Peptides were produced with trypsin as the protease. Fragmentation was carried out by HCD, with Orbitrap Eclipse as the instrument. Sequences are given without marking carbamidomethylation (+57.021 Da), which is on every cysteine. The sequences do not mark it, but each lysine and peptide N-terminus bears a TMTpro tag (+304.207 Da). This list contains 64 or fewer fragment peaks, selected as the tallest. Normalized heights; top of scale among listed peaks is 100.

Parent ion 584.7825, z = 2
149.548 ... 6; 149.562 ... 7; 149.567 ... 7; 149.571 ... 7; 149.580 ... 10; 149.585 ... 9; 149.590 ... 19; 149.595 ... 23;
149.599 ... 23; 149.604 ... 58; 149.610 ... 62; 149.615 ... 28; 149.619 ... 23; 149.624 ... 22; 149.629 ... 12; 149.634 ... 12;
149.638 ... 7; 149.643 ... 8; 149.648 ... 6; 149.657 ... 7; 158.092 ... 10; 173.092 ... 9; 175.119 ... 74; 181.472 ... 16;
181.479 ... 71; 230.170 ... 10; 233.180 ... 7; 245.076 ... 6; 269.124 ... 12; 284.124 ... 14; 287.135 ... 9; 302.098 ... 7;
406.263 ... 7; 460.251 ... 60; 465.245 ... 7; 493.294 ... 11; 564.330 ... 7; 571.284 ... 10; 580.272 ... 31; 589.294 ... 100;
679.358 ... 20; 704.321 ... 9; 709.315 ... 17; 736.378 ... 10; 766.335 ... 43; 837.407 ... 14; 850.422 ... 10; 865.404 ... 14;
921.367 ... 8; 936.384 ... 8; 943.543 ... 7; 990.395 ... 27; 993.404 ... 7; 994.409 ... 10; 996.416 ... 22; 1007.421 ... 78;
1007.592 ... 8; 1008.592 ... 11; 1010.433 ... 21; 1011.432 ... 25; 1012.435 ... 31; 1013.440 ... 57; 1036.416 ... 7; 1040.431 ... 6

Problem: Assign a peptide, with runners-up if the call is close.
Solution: CDEGVER
Reliability: almost certain

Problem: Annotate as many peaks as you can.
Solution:
y1-17 158.092
y1 175.119
y2-17 287.135
internal DEG 302.098
y4 460.251
b1 465.245
y5-18 571.284
b2 580.272
y5 589.294
y6 704.321
b3 709.315
b4 766.335
a5 837.407
b5 865.404

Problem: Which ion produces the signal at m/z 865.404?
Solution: m/z 865.404 represents b5, namely the first 5 residues (CDEGV), charge 1+.

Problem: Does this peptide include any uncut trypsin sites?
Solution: Zero.

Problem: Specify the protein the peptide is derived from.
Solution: Rho GTPase-activating protein 35 (ARHGAP35, Q9NRY4, Homo sapiens), residues 202 to 208; the same sequence is also encoded elsewhere (other genes: 1).

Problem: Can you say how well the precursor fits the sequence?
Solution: The deviation from the calculated m/z of 584.7830 is -0.9 ppm.